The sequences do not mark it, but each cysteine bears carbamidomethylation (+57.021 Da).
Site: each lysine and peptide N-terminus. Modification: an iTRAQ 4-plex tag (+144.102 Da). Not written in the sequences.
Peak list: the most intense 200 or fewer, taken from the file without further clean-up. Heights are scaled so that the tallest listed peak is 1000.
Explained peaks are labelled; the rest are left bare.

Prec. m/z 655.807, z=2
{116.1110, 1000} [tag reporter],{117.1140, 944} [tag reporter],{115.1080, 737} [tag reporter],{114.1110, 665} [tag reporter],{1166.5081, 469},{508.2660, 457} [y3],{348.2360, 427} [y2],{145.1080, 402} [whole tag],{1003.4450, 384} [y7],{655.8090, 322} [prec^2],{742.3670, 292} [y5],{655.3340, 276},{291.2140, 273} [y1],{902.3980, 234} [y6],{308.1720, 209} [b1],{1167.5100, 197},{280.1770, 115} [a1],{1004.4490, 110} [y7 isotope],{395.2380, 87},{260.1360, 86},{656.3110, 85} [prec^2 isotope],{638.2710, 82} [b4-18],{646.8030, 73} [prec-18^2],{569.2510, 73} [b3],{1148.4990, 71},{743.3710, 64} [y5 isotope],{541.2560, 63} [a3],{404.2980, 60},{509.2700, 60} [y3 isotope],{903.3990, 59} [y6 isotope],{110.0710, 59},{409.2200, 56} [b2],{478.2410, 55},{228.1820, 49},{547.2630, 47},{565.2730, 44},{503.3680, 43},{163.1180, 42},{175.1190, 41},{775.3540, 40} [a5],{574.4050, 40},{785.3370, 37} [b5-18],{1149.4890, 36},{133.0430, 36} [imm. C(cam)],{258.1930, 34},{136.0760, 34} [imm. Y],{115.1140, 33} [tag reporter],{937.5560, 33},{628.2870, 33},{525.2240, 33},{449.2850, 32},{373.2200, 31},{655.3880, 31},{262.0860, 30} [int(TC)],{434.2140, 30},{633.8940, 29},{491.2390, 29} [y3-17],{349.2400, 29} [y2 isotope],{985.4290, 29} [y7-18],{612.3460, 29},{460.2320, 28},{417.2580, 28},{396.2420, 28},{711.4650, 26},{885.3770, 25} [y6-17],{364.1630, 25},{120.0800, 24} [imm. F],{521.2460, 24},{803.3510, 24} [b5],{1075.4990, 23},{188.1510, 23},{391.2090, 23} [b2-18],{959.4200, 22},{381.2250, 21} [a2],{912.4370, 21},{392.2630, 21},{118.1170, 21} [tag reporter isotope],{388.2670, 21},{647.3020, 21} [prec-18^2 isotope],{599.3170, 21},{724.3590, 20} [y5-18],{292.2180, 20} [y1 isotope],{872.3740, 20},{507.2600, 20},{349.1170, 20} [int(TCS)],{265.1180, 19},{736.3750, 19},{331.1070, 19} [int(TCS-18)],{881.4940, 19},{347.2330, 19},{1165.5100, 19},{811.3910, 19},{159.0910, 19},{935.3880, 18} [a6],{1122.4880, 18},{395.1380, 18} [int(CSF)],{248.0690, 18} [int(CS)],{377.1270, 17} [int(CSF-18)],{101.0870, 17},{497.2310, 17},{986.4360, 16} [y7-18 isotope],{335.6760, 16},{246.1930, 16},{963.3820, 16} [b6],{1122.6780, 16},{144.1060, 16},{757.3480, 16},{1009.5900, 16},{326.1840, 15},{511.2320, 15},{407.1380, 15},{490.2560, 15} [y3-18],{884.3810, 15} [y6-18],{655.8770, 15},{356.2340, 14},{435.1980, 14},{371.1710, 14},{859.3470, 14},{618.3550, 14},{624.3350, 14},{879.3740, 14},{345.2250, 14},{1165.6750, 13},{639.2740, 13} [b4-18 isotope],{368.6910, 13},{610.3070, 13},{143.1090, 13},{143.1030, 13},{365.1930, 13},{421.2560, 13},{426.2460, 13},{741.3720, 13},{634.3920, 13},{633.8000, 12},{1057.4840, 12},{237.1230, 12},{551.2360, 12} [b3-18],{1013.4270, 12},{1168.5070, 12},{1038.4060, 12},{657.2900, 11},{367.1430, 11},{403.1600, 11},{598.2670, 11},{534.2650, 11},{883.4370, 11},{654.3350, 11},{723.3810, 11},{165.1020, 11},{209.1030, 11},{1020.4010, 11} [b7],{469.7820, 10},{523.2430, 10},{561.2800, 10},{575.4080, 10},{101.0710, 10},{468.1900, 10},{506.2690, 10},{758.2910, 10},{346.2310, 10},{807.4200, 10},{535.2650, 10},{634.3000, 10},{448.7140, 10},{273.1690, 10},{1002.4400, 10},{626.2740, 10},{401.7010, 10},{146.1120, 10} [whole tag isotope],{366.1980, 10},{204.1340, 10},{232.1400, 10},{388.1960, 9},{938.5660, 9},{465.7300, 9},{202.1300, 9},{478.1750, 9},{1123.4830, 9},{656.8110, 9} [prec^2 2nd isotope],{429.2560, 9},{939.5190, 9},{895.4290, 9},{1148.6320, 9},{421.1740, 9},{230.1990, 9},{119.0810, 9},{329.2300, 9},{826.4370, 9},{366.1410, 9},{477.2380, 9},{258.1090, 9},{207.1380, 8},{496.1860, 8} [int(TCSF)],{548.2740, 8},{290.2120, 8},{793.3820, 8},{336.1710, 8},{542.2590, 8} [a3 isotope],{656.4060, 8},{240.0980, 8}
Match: YTCSFCGK (very high)
Elemental formula: C51[13C]6H87N13[15N]2O16S2 | Calculated monoisotopic mass: 1309.6039 Da | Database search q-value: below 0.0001 | Protein's organism: Mus musculus

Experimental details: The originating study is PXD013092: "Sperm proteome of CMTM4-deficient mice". The sample originates from Mus musculus. Conditions of this sample: material: sperm; itraq mix: Cmtm4 knockout and wild type. The peptides result from digestion with trypsin. The instrument was Q Exactive.